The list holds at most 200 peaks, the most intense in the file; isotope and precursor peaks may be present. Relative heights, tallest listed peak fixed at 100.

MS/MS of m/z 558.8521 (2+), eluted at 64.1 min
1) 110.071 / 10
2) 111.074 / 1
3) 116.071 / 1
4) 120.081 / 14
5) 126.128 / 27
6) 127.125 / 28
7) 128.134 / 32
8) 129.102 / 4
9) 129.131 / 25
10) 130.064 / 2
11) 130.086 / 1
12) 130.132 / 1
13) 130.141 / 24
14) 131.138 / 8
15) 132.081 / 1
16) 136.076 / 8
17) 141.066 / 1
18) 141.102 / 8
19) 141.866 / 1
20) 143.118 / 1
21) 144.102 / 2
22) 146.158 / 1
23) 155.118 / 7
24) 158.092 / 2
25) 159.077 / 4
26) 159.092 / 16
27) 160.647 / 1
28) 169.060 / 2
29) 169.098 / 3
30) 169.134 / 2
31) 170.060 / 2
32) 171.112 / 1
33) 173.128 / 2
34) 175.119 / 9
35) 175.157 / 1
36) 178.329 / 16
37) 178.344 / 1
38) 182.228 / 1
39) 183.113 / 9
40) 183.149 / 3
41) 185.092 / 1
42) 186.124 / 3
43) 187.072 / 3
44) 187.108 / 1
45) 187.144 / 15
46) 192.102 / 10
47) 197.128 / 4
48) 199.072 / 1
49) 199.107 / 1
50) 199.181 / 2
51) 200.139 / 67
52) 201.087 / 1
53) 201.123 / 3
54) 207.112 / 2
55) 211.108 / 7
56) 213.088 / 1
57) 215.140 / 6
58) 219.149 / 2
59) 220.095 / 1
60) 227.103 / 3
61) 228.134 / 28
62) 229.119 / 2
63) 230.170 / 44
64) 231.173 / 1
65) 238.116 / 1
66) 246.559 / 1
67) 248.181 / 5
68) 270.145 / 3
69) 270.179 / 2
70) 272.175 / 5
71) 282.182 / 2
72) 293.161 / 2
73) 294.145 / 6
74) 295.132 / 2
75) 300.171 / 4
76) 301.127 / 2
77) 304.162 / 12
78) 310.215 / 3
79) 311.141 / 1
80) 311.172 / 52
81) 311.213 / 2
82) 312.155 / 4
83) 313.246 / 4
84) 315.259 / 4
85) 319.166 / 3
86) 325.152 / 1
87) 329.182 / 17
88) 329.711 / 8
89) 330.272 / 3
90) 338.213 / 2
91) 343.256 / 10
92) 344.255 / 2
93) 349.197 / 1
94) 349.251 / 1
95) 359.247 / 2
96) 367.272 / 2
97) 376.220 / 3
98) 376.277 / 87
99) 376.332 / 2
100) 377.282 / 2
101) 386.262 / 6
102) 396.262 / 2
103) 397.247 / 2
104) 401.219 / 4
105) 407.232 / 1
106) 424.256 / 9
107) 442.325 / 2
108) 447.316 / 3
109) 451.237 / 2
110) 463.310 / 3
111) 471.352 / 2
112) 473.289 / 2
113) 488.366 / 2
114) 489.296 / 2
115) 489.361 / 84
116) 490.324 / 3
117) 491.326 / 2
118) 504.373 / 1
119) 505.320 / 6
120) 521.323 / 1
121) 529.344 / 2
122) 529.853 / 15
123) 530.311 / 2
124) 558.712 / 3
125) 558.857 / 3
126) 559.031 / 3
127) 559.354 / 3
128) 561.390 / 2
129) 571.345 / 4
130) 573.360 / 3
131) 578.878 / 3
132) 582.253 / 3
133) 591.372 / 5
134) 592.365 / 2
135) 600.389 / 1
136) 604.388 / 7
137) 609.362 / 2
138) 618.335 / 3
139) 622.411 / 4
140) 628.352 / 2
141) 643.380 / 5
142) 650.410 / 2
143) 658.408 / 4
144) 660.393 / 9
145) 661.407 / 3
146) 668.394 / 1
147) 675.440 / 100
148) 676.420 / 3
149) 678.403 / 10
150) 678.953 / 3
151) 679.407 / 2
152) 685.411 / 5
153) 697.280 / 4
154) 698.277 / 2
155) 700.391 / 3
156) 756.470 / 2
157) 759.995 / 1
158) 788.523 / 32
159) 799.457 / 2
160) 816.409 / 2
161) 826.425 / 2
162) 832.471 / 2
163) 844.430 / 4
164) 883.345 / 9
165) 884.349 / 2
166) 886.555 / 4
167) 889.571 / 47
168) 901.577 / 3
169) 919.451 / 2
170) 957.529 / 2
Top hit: NITLWLK(+229.16) 0.95
Modifications: a TMT 6/10/11-plex tag on K7 | Molecular formula: C51[13C]4H90N11[15N]O12 | Theoretical neutral mass: 1115.6906 Da | Mass error: -0.8 ppm | Intensity explained: 65% | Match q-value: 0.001 | Protein: Crooked neck-like protein 1 (CRNKL1, Q9BZJ0) | Protein positions: 275-281
Assignments: 126.13 tag reporter, 127.13 tag reporter, 128.13 tag reporter, 129.13 tag reporter, 130.13 tag reporter, 130.14 tag reporter, 131.14 tag reporter, 159.09 W immonium, 187.14 IT-CO internal, 197.13 IT-H2O internal, 200.14 a2, 211.11 b2-NH3, 215.14 IT internal, 228.13 b2, 230.17 intact tag, 231.17 intact tag 13C, 272.18 LW-CO internal, 300.17 LW internal, 311.17 b3-H2O, 312.16 b3-NH3, 329.18 b3, 359.25 y1-NH3, 376.28 y1, 377.28 y1 13C, 401.22 TLW internal, 424.26 b4-H2O, 471.35 y2-H2O, 489.36 y2, 558.86 p(2+), 559.35 p(2+) 13C, 628.35 b5, 658.41 y3-NH3, 675.44 y3, 788.52 y4, 889.57 y5

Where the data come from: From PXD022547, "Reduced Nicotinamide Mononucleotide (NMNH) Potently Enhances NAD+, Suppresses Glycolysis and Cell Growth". In terms of species, the sample is from Homo sapiens. The sample: material: cultured cells. Cleaved with trypsin. Instrument used: Orbitrap Fusion Lumos. Fragmentation used: HCD.